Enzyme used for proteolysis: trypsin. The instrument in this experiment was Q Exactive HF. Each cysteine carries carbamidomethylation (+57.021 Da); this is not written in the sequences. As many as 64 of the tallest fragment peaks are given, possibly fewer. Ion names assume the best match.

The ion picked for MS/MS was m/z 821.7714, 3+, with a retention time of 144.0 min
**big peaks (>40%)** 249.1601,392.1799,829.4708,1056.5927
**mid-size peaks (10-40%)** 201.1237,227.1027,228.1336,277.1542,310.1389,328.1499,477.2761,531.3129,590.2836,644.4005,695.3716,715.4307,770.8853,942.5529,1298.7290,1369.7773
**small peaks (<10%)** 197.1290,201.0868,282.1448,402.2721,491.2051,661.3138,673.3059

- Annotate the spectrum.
  201.09,internal AE
227.10,internal PE
228.13,internal LN
249.16,a2
277.15,b2
310.14,internal PET-H2O
328.15,internal PET
392.18,b3
402.27,y4
531.31,y5
590.28,internal PETYV
644.40,y6
661.31,internal PETYVA
715.43,y7
829.47,y8
942.55,y9
1056.59,y10
1298.73,y12
1369.78,y13

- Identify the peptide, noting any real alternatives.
  LYDIPETYVAELNLNALEAALK (prob. 99%)

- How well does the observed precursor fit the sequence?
  The calculated m/z equals 821.7721; accordingly, the error equals -0.8 ppm.

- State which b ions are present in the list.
  b2 and b3.

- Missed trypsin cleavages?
  Count: 0.